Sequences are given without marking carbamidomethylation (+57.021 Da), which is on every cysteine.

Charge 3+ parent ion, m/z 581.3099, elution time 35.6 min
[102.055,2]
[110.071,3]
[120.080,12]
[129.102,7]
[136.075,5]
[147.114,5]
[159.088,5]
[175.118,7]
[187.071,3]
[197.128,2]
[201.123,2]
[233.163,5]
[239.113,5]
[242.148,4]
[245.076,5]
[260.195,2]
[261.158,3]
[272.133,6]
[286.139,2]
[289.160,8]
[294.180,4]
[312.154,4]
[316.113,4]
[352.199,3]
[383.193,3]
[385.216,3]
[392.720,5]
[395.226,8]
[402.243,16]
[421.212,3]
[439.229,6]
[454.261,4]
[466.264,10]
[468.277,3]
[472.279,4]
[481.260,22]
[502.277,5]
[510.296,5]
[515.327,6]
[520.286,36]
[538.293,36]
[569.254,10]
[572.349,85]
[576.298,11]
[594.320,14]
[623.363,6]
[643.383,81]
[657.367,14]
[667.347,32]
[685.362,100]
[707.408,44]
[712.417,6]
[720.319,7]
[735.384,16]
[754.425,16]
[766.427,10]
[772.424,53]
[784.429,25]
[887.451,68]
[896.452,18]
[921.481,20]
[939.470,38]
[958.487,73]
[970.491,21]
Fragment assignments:
- 175.118: y_1
- 289.160: y_2
- 402.243: y_3
- 515.327: y_4
- 572.349: y_5
- 643.383: y_6
- 772.424: y_7
- 887.451: y_8
- 958.487: y_9
- 239.113: b_2
- 352.199: b_3
- 439.229: b_4
- 538.293: b_5
- 685.362: b_6
- 784.429: b_7
- 392.720: b_7++
- 970.491: b_9
- 272.133: y_2-NH3
- 385.216: y_3-NH3
- 421.212: b_4-H2O
- 520.286: b_5-H2O
- 667.347: b_6-H2O
- 766.427: b_7-H2O
- 510.296: a_5
- 657.367: a_6
- 187.071: AD internal
- 201.123: IS internal
- 242.148: AGL internal
- 245.076: DE internal
- 286.139: VAD internal
- 316.113: ADE internal
- 102.055: imm E
- 110.071: imm H
- 120.080: imm F
Sequence: HTISVFVADEAGLLNR
P(correct): 0.99
Could also be: -
Theoretical neutral mass: 1740.9159 Da; From protein: Uncharacterized protein (PPAR00522_LOCUS12960, A0A7S0V8A8); Residues: 84-99; Stretches of unproven order: H1-T2

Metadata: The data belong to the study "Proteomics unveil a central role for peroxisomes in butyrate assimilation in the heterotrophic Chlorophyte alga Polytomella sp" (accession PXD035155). Derived from Polytomella sp. SAG 198.80. The sample: strain: SAG 198.80; material: cells; medium: HAP medium with acetate (1 gC/L); time: exponential growth phase. Protease: trypsin. Analysis was carried out on Q Exactive HF.